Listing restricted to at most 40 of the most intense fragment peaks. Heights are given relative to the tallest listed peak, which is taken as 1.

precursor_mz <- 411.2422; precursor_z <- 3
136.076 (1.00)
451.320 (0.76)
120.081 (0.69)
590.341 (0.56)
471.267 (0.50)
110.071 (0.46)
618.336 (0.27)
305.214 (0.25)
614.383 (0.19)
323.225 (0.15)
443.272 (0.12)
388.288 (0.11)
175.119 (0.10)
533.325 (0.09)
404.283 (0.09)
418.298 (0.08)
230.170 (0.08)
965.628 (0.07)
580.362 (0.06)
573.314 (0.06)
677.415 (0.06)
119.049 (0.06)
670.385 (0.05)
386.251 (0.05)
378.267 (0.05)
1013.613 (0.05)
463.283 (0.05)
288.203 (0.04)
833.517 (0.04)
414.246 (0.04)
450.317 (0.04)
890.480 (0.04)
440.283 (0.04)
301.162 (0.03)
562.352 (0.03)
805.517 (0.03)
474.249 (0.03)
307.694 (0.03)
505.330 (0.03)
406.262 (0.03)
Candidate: RGSLGFYK[TMTpro] [confident, 98%]
Modified residues: a TMTpro tag on K8 | Calculated mass: 1230.7045 Da | Precursor error: +0.2 ppm | Cleavages seen: 5 of 7 | Source protein: Spectrin beta chain, non-erythrocytic 2 (Sptbn2, Q9QWN8) | Location: 2252-2259 | Measured neutral mass: 1230.705 Da
Annotated peaks: immonium F = 120.081, immonium Y = 136.076, b3 = 301.162, whole tag = 305.214, y2^2+ = 307.694, a4 = 386.251, b4 = 414.246, a5 = 443.272, y1 = 451.320, b5 = 471.267, a6 = 590.341, y2 = 614.383, b6 = 618.336

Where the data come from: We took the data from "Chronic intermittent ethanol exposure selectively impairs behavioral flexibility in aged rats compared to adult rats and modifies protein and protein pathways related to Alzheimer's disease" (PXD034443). In terms of species, the sample is from Rattus norvegicus. Experimental condition: material: hippocampus; time: young adult (8 weeks old at start); tmt mix: ethanol gavage and water gavage rats; fraction: 8. Proteolysis: trypsin. Analysis was carried out on Q Exactive HF.